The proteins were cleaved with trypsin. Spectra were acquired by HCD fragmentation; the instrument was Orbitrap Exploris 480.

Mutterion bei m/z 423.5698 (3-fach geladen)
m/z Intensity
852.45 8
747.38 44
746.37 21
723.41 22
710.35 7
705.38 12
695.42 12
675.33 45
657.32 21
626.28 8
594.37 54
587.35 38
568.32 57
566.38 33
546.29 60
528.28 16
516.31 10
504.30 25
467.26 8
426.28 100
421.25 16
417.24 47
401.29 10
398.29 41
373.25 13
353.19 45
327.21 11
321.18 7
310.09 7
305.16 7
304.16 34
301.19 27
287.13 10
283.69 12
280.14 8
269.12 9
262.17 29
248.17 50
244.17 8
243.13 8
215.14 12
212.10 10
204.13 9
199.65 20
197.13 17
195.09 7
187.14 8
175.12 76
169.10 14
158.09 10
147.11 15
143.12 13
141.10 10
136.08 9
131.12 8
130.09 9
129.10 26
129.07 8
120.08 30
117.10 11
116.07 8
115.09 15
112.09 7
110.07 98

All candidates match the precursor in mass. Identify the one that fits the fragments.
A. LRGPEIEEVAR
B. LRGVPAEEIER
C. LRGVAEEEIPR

Result: B, LRGVPAEEIER. Totals of matched b and y ions: 2 for A, 12 for B and 3 for C.

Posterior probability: 99%
Marked peaks: 112.09: Imm-R-NH3, 158.09: y1-NH3, 175.12: y1, 262.17: b5^2, 287.13: y2-NH3, 304.16: y2, 327.21: b3, 398.29: a4, 417.24: y3, 426.28: b4, 528.28: y4-H2O, 546.29: y4, 566.38: a6, 594.37: b6, 657.32: y5-H2O, 675.33: y5, 695.42: a7, 723.41: b7, 746.37: y6, 852.45: b8
Probable co-eluting peptide: AAHFVFR (2+, m/z 424.23): 280.14: b3, 421.25: y3, 568.32: y4, 705.38: y5